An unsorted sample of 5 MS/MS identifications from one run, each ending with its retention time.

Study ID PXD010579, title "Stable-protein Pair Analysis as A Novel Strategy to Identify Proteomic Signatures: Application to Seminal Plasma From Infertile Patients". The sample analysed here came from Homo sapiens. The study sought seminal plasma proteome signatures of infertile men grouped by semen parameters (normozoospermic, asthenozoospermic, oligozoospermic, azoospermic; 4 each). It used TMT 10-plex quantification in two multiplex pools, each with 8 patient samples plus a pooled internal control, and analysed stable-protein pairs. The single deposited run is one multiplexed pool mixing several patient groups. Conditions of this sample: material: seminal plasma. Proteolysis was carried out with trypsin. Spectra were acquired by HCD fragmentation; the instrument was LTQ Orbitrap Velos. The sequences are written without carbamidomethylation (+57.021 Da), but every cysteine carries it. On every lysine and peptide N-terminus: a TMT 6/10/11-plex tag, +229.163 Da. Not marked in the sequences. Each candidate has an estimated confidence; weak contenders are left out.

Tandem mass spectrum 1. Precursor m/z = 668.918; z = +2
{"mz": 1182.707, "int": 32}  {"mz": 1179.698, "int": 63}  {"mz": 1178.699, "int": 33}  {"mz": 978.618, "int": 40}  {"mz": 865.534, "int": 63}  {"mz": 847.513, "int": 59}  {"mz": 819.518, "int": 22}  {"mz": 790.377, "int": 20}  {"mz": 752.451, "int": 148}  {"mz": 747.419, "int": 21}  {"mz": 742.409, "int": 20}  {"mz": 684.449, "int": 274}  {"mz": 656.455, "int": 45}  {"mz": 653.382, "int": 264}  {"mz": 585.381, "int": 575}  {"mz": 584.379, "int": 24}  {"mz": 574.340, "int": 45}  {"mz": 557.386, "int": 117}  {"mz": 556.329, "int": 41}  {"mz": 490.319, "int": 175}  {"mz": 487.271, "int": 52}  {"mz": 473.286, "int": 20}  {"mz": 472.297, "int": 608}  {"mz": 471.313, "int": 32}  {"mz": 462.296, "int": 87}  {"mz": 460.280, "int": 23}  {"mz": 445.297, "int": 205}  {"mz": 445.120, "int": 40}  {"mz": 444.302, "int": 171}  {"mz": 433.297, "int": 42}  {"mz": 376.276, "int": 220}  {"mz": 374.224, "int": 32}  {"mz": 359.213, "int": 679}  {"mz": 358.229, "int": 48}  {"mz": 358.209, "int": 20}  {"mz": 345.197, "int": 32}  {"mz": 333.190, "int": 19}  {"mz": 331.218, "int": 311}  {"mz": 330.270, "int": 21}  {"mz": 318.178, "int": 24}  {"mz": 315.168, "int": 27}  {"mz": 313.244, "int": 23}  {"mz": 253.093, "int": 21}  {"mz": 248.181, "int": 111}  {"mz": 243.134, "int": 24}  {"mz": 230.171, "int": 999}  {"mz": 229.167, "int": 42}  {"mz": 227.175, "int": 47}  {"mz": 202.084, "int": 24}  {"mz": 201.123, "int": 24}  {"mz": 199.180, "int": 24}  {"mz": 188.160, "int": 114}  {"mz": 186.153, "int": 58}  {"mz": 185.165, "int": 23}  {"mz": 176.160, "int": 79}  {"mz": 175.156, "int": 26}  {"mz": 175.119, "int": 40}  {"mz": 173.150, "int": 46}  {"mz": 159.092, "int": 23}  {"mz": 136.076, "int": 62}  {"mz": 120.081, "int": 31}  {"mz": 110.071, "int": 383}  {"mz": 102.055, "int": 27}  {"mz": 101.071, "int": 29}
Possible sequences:
1) ELLVYNK	confident, 99%
Fragment ions: 376.276 (y1) | 490.319 (y2) | 653.382 (y3) | 752.451 (y4) | 865.534 (y5) | 978.618 (y6) | 359.213 (b1) | 472.297 (b2) | 585.381 (b3) | 684.449 (b4) | 847.513 (b5) | 331.218 (a1) | 444.302 (a2) | 557.386 (a3) | 656.455 (a4) | 819.518 (a5) | 199.180 (internal-LL-CO) | 227.175 (internal-LL) | 102.055 (imm E) | 136.076 (imm Y) | 230.171 (whole tag)
tR = 127.2 min

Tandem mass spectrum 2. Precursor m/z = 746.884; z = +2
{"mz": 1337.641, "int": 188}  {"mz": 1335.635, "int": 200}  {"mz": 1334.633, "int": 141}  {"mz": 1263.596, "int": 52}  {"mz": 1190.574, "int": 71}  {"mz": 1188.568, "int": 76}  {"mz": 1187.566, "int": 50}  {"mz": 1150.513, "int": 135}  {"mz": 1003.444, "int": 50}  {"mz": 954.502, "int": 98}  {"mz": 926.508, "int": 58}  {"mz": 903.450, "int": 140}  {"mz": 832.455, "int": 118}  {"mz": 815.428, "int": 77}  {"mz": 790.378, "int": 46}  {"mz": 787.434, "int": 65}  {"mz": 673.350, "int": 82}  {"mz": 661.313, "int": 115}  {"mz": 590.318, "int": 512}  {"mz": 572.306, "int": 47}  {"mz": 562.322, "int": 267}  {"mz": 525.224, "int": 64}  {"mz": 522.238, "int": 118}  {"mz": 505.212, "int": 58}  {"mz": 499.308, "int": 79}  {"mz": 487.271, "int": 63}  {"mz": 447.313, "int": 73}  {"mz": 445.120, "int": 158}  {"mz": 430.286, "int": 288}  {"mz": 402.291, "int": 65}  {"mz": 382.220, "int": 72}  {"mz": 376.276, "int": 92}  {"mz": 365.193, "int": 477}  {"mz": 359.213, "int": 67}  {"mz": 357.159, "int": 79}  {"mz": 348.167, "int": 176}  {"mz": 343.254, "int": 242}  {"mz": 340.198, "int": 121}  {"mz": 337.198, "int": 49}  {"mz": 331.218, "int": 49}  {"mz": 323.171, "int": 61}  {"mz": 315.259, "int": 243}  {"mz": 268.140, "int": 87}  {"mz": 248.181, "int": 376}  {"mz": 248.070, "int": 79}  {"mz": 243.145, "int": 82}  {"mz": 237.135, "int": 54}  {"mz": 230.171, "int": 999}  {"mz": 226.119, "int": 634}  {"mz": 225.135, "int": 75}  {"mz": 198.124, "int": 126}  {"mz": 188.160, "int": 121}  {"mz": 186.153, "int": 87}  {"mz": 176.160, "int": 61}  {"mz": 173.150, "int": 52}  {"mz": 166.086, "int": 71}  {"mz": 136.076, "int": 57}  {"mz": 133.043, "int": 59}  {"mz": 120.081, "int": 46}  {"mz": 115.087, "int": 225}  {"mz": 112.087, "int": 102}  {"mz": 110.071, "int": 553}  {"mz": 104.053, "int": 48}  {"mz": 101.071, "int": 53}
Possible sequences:
1) LSCPQRPQMF	confident, 99%
Fragment ions: 166.086 (y1) | 522.238 (y4) | 903.450 (y7) | 1150.513 (y9) | 343.254 (b1) | 430.286 (b2) | 590.318 (b3) | 815.428 (b5) | 505.212 (y4-NH3) | 661.313 (y5-NH3) | 572.306 (b3-H2O) | 954.502 (b6-NH3) | 315.259 (a1) | 402.291 (a2) | 562.322 (a3) | 787.434 (a5) | 357.159 (internal-PQM) | 382.220 (internal-PQR) | 101.071 (imm Q) | 104.053 (imm M) | 112.087 (imm R-NH3) | 120.081 (imm F) | 133.043 (imm C(cam)) | 230.171 (whole tag)
tR = 125.4 min

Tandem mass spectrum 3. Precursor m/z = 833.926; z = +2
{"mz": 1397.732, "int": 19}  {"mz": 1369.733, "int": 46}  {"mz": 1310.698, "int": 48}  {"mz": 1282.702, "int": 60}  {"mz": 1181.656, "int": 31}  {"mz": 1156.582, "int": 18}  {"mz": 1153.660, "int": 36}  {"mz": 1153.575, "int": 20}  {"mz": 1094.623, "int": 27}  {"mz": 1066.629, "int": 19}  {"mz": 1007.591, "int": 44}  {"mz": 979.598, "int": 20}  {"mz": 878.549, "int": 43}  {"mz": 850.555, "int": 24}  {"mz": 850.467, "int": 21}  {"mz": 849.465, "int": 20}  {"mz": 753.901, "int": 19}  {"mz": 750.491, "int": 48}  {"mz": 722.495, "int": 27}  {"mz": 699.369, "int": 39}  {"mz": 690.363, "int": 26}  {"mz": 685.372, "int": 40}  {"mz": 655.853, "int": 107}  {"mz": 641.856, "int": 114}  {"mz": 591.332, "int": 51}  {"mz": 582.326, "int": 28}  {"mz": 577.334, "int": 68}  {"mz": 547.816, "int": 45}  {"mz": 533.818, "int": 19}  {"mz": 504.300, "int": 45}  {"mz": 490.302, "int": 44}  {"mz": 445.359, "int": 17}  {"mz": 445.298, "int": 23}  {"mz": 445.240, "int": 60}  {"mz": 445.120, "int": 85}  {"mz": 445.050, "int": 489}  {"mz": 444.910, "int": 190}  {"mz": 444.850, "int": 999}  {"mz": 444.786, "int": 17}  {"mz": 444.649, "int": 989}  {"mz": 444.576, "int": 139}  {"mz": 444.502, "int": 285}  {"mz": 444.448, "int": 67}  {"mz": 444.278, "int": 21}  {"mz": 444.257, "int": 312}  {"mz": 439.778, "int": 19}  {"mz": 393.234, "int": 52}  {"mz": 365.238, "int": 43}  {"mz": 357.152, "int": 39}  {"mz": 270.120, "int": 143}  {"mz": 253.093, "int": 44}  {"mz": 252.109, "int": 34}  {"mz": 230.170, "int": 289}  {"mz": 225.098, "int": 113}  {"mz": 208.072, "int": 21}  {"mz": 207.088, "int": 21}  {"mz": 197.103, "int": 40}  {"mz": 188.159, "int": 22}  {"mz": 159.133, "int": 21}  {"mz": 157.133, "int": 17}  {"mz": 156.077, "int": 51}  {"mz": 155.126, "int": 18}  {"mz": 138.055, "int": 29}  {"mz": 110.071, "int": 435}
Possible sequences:
1) YKQESSESHN	confident, 99%
Fragment ions: 270.120 (y2) | 357.152 (y3) | 393.234 (b1) | 750.491 (b2) | 878.549 (b3) | 1007.591 (b4) | 1094.623 (b5) | 547.816 (b5(2+)) | 1181.656 (b6) | 591.332 (b6(2+)) | 1310.698 (b7) | 655.853 (b7(2+)) | 1397.732 (b8) | 699.369 (b8(2+)) | 252.109 (y2-H2O) | 253.093 (y2-NH3) | 582.326 (b6-H2O(2+)) | 690.363 (b8-H2O(2+)) | 365.238 (a1) | 722.495 (a2) | 850.555 (a3) | 979.598 (a4) | 1066.629 (a5) | 1153.660 (a6) | 1282.702 (a7) | 1369.733 (a8) | 110.071 (imm H) | 230.170 (whole tag)
tR = 24.6 min

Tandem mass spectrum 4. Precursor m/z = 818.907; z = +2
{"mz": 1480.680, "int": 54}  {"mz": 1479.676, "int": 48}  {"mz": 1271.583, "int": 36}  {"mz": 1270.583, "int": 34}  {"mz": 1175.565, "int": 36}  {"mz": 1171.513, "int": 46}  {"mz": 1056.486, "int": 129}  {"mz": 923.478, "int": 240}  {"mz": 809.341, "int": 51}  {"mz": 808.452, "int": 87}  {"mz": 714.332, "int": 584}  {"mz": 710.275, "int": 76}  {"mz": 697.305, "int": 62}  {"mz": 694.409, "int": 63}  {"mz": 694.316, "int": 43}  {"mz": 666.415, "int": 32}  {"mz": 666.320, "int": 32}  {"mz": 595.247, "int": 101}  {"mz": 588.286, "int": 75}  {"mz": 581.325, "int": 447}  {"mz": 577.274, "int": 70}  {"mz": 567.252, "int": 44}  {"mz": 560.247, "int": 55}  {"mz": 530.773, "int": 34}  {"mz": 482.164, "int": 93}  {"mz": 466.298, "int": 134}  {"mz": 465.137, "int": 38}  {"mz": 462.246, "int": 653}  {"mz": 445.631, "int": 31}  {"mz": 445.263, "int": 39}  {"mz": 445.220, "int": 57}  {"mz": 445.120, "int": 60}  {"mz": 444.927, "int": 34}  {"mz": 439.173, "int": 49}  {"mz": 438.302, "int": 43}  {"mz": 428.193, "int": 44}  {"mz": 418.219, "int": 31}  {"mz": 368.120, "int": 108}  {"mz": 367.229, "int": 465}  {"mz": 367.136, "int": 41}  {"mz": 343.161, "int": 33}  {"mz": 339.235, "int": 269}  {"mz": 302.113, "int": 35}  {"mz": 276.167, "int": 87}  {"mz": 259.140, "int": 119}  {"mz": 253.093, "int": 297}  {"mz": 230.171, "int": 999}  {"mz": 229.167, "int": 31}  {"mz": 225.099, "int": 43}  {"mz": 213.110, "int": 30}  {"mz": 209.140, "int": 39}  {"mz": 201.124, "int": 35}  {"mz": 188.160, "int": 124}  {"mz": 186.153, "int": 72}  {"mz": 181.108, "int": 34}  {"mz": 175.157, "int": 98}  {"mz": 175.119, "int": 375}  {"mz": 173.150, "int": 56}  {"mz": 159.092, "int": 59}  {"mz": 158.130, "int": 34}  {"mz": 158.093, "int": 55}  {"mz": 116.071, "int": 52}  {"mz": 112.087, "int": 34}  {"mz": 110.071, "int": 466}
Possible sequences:
1) HVDINDHDWTR	confident, 99%
Fragment ions: 175.119 (y1) | 276.167 (y2) | 462.246 (y3) | 577.274 (y4) | 714.332 (y5) | 1056.486 (y8) | 1171.513 (y9) | 1270.583 (y10) | 367.229 (b1) | 466.298 (b2) | 581.325 (b3) | 694.409 (b4) | 808.452 (b5) | 923.478 (b6) | 530.773 (b7(2+)) | 1175.565 (b8) | 588.286 (b8(2+)) | 158.093 (y1-NH3) | 259.140 (y2-NH3) | 445.220 (y3-NH3) | 560.247 (y4-NH3) | 697.305 (y5-NH3) | 339.235 (a1) | 438.302 (a2) | 666.415 (a4) | 225.099 (internal-DH-CO) | 253.093 (internal-DH) | 302.113 (internal-DW) | 343.161 (internal-DIN) | 367.136 (internal-NDH) | 368.120 (internal-DHD) | 439.173 (internal-HDW) | 482.164 (internal-NDHD) | 110.071 (imm H) | 112.087 (imm R-NH3) | 159.092 (imm W) | 230.171 (whole tag) | 1271.583 (y10 iso1)
tR = 82.9 min

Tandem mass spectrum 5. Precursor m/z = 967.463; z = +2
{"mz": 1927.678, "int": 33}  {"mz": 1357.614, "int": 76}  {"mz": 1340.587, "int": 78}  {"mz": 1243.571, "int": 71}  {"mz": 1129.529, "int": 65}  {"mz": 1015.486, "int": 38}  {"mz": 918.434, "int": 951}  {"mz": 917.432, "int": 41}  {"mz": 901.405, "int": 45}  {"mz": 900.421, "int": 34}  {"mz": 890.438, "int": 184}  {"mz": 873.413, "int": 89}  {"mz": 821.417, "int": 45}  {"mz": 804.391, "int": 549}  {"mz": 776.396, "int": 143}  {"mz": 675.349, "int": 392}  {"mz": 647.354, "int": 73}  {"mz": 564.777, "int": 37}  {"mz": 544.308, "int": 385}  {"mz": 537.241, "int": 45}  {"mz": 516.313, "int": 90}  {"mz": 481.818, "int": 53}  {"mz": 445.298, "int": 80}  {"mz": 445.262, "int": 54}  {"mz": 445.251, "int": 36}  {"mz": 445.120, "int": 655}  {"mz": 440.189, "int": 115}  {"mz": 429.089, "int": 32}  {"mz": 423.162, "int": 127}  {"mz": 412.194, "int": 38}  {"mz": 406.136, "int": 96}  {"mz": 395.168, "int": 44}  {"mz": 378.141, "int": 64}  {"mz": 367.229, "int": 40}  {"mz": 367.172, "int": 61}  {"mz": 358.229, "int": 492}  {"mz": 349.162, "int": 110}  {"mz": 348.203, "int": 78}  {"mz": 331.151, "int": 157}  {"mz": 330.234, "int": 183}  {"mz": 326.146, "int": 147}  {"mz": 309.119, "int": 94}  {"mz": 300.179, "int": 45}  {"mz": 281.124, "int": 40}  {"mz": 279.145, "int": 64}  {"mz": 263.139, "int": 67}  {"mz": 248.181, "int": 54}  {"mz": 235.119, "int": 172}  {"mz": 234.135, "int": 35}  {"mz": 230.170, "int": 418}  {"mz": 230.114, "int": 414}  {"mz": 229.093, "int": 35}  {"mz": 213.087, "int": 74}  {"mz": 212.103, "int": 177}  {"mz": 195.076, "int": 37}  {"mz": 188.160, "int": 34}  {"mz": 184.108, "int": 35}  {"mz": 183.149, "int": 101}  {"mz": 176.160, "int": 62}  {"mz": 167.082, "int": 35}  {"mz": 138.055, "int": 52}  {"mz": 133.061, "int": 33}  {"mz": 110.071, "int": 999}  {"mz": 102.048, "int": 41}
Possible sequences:
1) QWMENPNNNPIHPN	confident, 99%
Fragment ions: 133.061 (y1) | 230.114 (y2) | 367.172 (y3) | 358.229 (b1) | 544.308 (b2) | 675.349 (b3) | 804.391 (b4) | 918.434 (b5) | 1015.486 (b6) | 1129.529 (b7) | 1243.571 (b8) | 1357.614 (b9) | 212.103 (y2-H2O) | 213.087 (y2-NH3) | 349.162 (y3-H2O) | 900.421 (b5-H2O) | 901.405 (b5-NH3) | 1340.587 (b9-NH3) | 330.234 (a1) | 516.313 (a2) | 647.354 (a3) | 776.396 (a4) | 890.438 (a5) | 229.093 (internal-NN) | 235.119 (internal-HP) | 326.146 (internal-NPN) | 348.203 (internal-PIH) | 440.189 (internal-NPNN) | 537.241 (internal-PNNNP) | 110.071 (imm H) | 230.170 (whole tag)
tR = 125.6 min